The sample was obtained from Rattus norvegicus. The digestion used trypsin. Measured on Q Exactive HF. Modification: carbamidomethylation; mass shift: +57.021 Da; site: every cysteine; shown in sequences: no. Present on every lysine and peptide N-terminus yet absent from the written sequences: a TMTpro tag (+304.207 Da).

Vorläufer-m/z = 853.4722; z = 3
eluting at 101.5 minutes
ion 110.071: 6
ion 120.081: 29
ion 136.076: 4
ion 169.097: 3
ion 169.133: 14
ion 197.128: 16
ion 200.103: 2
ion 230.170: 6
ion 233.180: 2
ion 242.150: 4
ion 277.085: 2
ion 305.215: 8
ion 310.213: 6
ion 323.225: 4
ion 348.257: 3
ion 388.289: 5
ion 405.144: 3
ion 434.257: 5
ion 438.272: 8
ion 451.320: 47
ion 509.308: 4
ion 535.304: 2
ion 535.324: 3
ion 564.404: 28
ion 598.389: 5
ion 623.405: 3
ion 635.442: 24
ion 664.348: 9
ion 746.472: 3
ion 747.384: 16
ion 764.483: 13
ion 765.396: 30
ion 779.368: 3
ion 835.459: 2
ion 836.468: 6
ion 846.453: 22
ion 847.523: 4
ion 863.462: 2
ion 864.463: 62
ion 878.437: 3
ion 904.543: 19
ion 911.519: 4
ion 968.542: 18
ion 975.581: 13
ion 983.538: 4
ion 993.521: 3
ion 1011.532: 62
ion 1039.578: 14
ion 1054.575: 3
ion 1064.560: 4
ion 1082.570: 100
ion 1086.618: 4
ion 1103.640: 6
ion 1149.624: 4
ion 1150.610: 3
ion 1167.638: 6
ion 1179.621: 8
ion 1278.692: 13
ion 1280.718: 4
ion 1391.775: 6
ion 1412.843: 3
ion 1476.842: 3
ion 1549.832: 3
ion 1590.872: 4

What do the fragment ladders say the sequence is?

The precursor appears at m/z 853.4722 with charge 3+; its neutral mass is 2557.395 Da.

The y ions, taken from the C-terminus, build up from water plus a proton (19.018):
y1 451.320: +432.302 = K(+304.21)
y2 564.404: +113.084 = L/I
y3 635.442: +71.038 = A
y4 764.483: +129.041 = E
y5 911.519: +147.036 = M(+15.99)
y6 968.542: +57.023 = G
y7 1039.578: +71.036 = A
y8 1167.638: +128.060 = Q
y9 1280.718: +113.080 = L/I
y11 1476.842: +196.124 = a gap consistent with P + V
Step from the final y ion to the whole peptide (MH+): 1081.56 = residues left unassigned

Starting from a proton (1.007), the b series reads from the N-terminus:
b1 434.257: +433.250 = E with the terminal +304.21
b2 535.304: +101.047 = T
b3 664.348: +129.044 = E
b4 765.396: +101.048 = T
b5 864.463: +99.067 = V
b6 1011.532: +147.069 = F
b7 1082.570: +71.038 = A
b8 1179.621: +97.051 = P
b9 1278.692: +99.071 = V
b10 1391.775: +113.083 = L/I
b12 1590.872: +199.097 = a gap consistent with A + Q

Spectrum assigned to ETETVFAPVIQAGM(ox)EALK (calc. 2557.396 Da). Note that the steps do not separate L from I.

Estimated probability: 99%
Fragment ions:
451.320: y1 +K
564.404: y2 +L
635.442: y3 +A
764.483: y4 +E
911.519: y5 +M(ox)
968.542: y6 +G
1039.578: y7 +A
1167.638: y8 +Q
1280.718: y9 +I
1476.842: y11 +PV
434.257: b1 +E
535.304: b2 +T
664.348: b3 +E
765.396: b4 +T
864.463: b5 +V
1011.532: b6 +F
1082.570: b7 +A
1179.621: b8 +P
1278.692: b9 +V
1391.775: b10 +I
1590.872: b12 +QA
746.472: y4-H2O
847.523: y5-CH4SO
904.543: y6-CH4SO
975.581: y7-CH4SO
1103.640: y8-CH4SO
1149.624: y8-H2O
1150.610: y8-NH3
1412.843: y11-CH4SO
1054.575: y17-NH3 2+
747.384: b4-H2O
846.453: b5-H2O
993.521: b6-H2O
1064.560: b7-H2O
836.468: a5
983.538: a6
169.097: int(AP)
169.133: int(PV-CO)
197.128: int(PV)
200.103: int(QA)
242.150: int(IQ)
277.085: int(M(ox)E)
310.213: int(PVI)
405.144: int(AGM(ox)E)
438.272: int(PVIQ)
509.308: int(PVIQA)
120.081: immonium F
305.215: intact tag